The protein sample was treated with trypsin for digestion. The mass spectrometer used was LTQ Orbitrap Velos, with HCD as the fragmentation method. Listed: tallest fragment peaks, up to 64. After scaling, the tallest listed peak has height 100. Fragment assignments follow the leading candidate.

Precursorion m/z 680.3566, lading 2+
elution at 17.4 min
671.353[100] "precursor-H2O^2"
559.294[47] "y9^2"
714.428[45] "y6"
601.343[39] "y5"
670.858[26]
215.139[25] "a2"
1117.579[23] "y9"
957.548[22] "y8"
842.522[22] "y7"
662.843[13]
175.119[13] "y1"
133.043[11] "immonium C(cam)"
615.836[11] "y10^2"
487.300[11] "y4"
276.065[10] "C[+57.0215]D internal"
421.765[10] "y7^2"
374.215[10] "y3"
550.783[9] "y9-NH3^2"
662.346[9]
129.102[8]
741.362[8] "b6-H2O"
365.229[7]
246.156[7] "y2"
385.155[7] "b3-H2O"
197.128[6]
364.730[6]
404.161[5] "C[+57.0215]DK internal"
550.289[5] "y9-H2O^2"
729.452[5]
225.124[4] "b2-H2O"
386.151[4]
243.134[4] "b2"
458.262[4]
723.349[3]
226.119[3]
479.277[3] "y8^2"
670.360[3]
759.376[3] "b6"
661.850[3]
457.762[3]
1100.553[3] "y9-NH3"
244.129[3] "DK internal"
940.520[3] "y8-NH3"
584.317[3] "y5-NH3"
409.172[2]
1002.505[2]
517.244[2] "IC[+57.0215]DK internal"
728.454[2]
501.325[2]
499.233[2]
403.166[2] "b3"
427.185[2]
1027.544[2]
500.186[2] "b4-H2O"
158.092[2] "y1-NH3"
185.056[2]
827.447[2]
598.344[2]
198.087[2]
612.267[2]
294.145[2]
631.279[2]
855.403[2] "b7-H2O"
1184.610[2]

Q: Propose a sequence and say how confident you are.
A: EIC[+57.0215]DKLNLQAR - high

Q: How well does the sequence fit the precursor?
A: Calculated m/z 680.3561 implies an error of +0.7 ppm.

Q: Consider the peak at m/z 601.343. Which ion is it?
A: Identity of m/z 601.343: y5 - the last 5 residues (NLQAR), charge 1+.